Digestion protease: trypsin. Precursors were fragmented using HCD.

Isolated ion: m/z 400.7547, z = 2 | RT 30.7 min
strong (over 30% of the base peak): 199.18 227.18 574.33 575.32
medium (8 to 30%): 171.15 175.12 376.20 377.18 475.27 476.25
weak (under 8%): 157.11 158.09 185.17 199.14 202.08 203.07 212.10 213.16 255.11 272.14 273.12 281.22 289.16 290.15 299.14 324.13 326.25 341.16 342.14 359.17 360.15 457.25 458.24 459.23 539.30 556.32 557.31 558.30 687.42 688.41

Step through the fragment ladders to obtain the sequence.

A neutral mass of 799.495 Da follows from the precursor at m/z 400.7547 with charge 2+.

Starting from water plus a proton (19.018), the y series reads from the C-terminus:
y1 175.12: +156.10 = R
y2 289.16: +114.04 = N
y3 376.20: +87.04 = S
y4 475.27: +99.07 = V
y5 574.33: +99.06 = V
y6 687.42: +113.09 = L/I
Step from the final y ion to the whole peptide (MH+): 113.08 = L/I

Here is the b series, read from the N-terminus and starting from a proton (1.007):
b2 227.18: +226.17 = possibly L/I + L/I
b3 326.25: +99.07 = V

Matched peptide: LIVVSNR. Calculated mass: 799.492 Da. The steps do not tell L from I, so the letters chosen there are not shown by the ladders.

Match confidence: secure, 99%
Fragment annotation: 157.11 -> y1-H2O; 158.09 -> y1-NH3; 171.15 -> internal-VV-CO; 175.12 -> y1; 185.17 -> internal-IV-CO; 199.14 -> internal-VV; 199.18 -> a2; 202.08 -> internal-SN; 213.16 -> internal-IV; 227.18 -> b2; 272.14 -> y2-NH3; 289.16 -> y2; 326.25 -> b3; 359.17 -> y3-NH3; 376.20 -> y3; 457.25 -> y4-H2O; 458.24 -> y4-NH3; 475.27 -> y4; 556.32 -> y5-H2O; 557.31 -> y5-NH3; 574.33 -> y5; 687.42 -> y6